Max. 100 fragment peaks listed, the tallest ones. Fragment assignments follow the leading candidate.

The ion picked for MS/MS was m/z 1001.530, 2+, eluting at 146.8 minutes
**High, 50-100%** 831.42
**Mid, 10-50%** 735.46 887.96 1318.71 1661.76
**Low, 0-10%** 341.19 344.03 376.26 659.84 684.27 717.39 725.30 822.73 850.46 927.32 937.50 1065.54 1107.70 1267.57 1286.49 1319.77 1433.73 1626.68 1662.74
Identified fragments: 376.26 -> y1 +K(tmt); 735.46 -> y4 +PYV; 850.46 -> y5 +D; 937.50 -> y6 +S; 1318.71 -> y10; 659.84 -> y10++; 1433.73 -> y11 +D; 1661.76 -> y13 +PM; 831.42 -> y13++; 887.96 -> y14++ +I; 341.19 -> b3 +NLI; 684.27 -> b6 +PMD; 1065.54 -> b10; 1267.57 -> b12 +SD; 1626.68 -> b15 +PYV; 717.39 -> y4-H2O; 1319.77 -> y10 iso1; 1662.74 -> y13 iso1
Likeliest peptide: NLIPMDPNGLSDPYVK(tmt)
Conf.: 99%
Formula: C87[13C]4H145N20[15N]O27S; Explained intensity: 92%; Cleavages seen: 8 of 15; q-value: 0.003

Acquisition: The analysed material came from Homo sapiens. Protein cleavage by trypsin. MS instrument: Orbitrap Fusion Lumos | fragmentation: CID. Fragment masses are of low resolution, good to about 0.5 m/z.